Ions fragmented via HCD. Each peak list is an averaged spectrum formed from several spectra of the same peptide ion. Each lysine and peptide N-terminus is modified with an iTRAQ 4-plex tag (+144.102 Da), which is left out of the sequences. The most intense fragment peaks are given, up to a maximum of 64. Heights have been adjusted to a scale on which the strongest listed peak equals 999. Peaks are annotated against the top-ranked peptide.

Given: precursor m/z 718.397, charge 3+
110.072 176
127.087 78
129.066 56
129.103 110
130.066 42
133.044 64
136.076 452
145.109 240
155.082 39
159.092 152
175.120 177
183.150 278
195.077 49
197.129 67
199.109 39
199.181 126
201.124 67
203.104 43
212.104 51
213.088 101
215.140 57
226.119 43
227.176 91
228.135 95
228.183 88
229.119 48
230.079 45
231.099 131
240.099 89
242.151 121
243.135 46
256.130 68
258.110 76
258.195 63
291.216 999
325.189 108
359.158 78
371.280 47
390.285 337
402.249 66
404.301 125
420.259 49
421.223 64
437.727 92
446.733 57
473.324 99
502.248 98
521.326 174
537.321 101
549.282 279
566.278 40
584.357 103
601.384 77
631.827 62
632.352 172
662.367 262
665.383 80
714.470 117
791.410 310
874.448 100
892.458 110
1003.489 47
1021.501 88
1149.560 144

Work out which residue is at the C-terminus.
Lysine (K).

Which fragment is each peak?
291.216,y1 +K
390.285,y2 +V
537.321,y3 +M(+15.99)
665.383,y4 +Q
421.223,b2 +FE
549.282,b3 +Q
662.367,b4 +L
791.410,b5 +E
892.458,b6 +T
1021.501,b7 +E
1149.560,b8 +Q
473.324,y3-CH4SO
601.384,y4-CH4SO
714.470,y5-CH4SO
874.448,b6-H2O
1003.489,b7-H2O
359.158,int(TEQ)
145.109,tag ion

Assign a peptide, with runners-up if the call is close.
{"FEQLETEQLLLQM(+15.99)VK": "secure"}

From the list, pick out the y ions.
y1, y2, y3 and y4.

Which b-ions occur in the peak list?
b2, b3, b4, b5, b6, b7 and b8.